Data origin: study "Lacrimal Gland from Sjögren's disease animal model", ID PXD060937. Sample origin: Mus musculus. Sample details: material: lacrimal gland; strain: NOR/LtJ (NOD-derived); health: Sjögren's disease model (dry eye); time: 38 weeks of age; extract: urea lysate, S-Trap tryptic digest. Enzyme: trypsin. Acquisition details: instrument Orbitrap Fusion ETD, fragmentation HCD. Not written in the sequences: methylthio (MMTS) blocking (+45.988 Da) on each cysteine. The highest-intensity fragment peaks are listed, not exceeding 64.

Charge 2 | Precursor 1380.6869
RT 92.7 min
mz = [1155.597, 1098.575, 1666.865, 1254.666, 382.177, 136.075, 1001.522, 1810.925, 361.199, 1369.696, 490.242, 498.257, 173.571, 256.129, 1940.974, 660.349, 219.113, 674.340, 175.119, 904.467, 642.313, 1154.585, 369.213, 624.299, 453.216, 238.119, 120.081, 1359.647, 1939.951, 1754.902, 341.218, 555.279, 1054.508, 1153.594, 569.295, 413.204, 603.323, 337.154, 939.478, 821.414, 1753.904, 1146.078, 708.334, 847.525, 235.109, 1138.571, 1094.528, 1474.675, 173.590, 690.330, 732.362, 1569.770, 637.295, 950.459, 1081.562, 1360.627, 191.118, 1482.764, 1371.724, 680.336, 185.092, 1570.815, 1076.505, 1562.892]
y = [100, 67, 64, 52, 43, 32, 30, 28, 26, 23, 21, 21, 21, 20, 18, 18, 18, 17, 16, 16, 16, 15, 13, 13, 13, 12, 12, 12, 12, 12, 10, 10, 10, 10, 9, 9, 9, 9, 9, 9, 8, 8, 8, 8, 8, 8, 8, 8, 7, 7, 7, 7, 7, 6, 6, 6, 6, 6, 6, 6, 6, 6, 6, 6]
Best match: FAYAPSALEGSPSLDVGPPPFGLEWR 0.99
Mods: none
Calculated mass: 2759.3595 Da
Precursor error: -0.1 ppm
Cleavages seen: 21 of 25
Protein: Tapasin (Tapbp, Q91WI5)
Taxon: Mus musculus
Neutral mass: 2759.359 Da
Order taken from the database: F1-A2, P5-S6, P12-S13, P20-F21
Explained peaks: [(1155.597, "y_10"), (1098.575, "y_9"), (1666.865, "y_15"), (1254.666, "y_11"), (382.177, "b_3"), (136.075, "imm(Y)"), (1001.522, "y_8"), (1810.925, "y_17"), (361.199, "y_2"), (1369.696, "y_12"), (490.242, "y_3"), (498.257, "PSALE internal"), (256.129, "APS internal"), (660.349, "y_5"), (219.113, "b_2"), (175.119, "y_1"), (904.467, "y_7"), (1154.585, "y_22^2"), (369.213, "PSAL internal"), (453.216, "b_4"), (238.119, "APS-H2O internal"), (120.081, "imm(F)"), (1939.951, "y_18"), (1754.902, "y_16 iso1"), (555.279, "PSALEG internal"), (569.295, "PSLDVG internal"), (413.204, "PSLD internal"), (603.323, "y_4"), (821.414, "b_8"), (1753.904, "y_16"), (1146.078, "y_22-NH3^2"), (708.334, "b_7"), (235.109, "AY internal"), (1138.571, "y_10-NH3"), (1094.528, "b_11"), (690.330, "b_7-H2O"), (637.295, "b_6"), (950.459, "b_9"), (1081.562, "y_9-NH3"), (191.118, "a_2"), (1482.764, "y_13"), (680.336, "a_7"), (185.092, "PS internal"), (1076.505, "b_11-H2O")]